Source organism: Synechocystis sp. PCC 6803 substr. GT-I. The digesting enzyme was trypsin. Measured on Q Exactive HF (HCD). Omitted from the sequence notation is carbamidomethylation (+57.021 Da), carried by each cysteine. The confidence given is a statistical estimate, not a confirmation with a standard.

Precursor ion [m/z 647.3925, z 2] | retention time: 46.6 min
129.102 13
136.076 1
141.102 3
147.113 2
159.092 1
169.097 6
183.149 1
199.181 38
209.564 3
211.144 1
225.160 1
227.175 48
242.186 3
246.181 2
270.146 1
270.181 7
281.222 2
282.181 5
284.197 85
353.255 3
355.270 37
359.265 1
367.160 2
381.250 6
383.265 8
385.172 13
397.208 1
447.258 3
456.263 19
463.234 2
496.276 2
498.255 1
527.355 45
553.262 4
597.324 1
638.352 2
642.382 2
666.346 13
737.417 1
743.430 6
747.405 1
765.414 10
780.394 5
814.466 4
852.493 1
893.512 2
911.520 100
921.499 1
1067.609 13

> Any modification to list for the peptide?
No reportable modification.

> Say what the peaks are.
* 911.520 = y9
* 284.197 = b3
* 227.175 = b2
* 527.355 = y5
* 199.181 = a2
* 355.270 = a4
* 456.263 = y9++
* 1067.609 = y11
* 129.102 = y1-H2O
* 385.172 = internal-PATD
* 383.265 = b4
* 270.181 = internal-LGV
* 381.250 = internal-PALV
* 169.097 = internal-PA
* 743.430 = y7
* 282.181 = internal-PAL
* 814.466 = y8
* 553.262 = internal-PATDPA
* 141.102 = internal-PA-CO
* 447.258 = y9-H2O++
* 893.512 = y9-H2O
* 642.382 = y6
* 147.113 = y1
* 246.181 = y2
* 359.265 = y3
* 397.208 = internal-DPAL
* 270.146 = internal-PAT

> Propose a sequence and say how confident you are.
ILGVPATDPALVK - 99%

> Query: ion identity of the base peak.
Assignment for m/z 911.520: y9, i.e. the last 9 residues (PATDPALVK), charge 1+.

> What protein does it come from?
Squalene-hopene-cyclase (shc, P73914), residues 106 to 118.

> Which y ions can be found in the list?
y1, y2, y3, y5, y6, y7, y8, y9 and y11.

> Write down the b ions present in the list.
b2, b3 and b4.